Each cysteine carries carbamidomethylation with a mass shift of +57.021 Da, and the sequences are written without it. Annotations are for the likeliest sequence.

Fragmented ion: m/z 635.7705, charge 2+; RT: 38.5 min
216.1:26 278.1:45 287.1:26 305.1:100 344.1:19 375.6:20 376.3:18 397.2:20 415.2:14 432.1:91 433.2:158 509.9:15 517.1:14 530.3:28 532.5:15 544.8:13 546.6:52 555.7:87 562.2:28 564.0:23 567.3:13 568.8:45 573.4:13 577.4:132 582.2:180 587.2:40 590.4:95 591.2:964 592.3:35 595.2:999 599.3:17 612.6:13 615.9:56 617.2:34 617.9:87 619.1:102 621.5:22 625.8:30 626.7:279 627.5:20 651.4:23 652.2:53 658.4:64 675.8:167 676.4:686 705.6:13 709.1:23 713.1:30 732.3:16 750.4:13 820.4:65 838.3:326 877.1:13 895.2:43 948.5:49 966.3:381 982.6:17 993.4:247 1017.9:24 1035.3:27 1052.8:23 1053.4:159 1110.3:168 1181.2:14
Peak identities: y4 = 305.1 | y6 +GA = 433.2 | y7 +E = 562.2 | y8 +G = 619.1 | y9 +G = 676.4 | y12 +PGY = 993.4 | b3 +GYG = 278.1 | b5 +PG = 432.1 | b6 +Y = 595.2 | b7 +G = 652.2 | b8 +G = 709.1 | b9 +E = 838.3 | b10 +G = 895.2 | b11 +A = 966.3 | b12 +S = 1053.4 | y4-H2O = 287.1 | y9-H2O = 658.4 | b9-H2O = 820.4 | b11-H2O = 948.5 | b12-H2O = 1035.3 | precursor-H2O 2+ = 626.7
Candidates, best first:
1. GYGPGYGGEGASGAA (prob. 99%)
Calculated mass: 1269.5262 Da; Intensity explained: 60%; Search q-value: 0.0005; Species: Nephila pilipes

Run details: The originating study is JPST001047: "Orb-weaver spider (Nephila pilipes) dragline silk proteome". This sample is of Nephila pilipes origin. Experimental condition: material: dragline silk. Proteins were cut into peptides with trypsin. Measured on LTQ Orbitrap. Expect fragment mass errors of up to 0.5 m/z.